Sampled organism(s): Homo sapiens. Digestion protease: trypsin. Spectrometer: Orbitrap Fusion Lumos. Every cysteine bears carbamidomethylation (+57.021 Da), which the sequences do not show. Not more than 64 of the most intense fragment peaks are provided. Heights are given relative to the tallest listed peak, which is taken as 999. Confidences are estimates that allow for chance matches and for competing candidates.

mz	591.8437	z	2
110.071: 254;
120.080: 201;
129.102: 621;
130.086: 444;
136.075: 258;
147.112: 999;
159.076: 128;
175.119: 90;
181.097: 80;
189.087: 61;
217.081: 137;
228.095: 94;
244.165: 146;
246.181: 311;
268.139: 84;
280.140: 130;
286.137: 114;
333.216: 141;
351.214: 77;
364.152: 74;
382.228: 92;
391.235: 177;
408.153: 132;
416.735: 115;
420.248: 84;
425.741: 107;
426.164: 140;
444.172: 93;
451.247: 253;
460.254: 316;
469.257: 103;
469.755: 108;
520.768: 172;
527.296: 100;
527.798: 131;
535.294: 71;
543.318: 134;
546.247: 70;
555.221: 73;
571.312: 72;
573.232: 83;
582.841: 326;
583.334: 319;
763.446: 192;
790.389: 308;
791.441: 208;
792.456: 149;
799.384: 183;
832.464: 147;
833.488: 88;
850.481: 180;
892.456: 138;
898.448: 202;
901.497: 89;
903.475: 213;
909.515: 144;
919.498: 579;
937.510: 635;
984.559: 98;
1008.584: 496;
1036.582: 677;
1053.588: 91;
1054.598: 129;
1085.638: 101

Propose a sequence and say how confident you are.
* PPRIEVASSVK - confident

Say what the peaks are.
y1-H2O 129.102 | y1-NH3 130.086 | y1 147.112 | internal AS 159.076 | y2 246.181 | y3 333.216 | b3 351.214 | b7(2+) 382.228 | y8(2+) 416.735 | y4 420.248 | b8(2+) 425.741 | b9-H2O(2+) 460.254 | b9(2+) 469.257 | b9(2+) isotope 469.755 | y10(2+) 543.318 | prec-H2O(2+) 582.841 | prec-NH3(2+) 583.334 | b7 763.446 | y8 832.464 | b8 850.481 | a9 909.515 | b9-H2O 919.498 | b9 937.510 | a10 1008.584 | b10 1036.582 | y10 1085.638